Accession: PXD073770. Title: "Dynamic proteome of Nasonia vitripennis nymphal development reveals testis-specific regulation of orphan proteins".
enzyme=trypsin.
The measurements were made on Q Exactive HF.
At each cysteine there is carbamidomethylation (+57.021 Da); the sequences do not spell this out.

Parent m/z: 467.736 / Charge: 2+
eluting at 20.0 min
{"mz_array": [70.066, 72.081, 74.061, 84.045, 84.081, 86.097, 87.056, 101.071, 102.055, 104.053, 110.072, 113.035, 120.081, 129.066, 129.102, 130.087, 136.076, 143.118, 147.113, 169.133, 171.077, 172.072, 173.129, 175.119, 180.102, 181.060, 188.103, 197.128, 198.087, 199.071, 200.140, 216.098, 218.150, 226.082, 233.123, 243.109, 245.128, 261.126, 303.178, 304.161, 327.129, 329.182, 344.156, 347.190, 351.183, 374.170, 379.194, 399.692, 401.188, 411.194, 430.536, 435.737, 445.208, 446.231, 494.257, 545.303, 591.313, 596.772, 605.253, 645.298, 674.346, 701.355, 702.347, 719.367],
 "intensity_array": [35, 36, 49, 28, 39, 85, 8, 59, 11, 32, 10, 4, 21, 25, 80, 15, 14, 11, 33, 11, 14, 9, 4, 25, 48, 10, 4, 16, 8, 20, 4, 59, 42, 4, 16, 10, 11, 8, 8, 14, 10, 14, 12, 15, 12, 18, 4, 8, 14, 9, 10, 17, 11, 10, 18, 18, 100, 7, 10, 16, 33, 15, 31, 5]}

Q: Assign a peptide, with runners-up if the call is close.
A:
1. TNQPFEAK, probability 99%

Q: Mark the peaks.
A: 147.113 (y1); 218.150 (y2); 347.190 (y3); 494.257 (y4); 591.313 (y5); 719.367 (y6); 216.098 (b2); 344.156 (b3); 129.102 (y1-H2O); 130.087 (y1-NH3); 200.140 (y2-H2O); 329.182 (y3-H2O); 701.355 (y6-H2O); 702.347 (y6-NH3); 351.183 (y6-H2O++); 198.087 (b2-H2O); 199.071 (b2-NH3); 327.129 (b3-NH3); 74.061 (a1); 188.103 (a2); 374.170 (internal PFE); 445.208 (internal PFEA); 70.066 (immonium P); 84.045 (immonium E-H2O); 84.081 (immonium K-NH3); 87.056 (immonium N); 101.071 (immonium Q); 102.055 (immonium E); 120.081 (immonium F)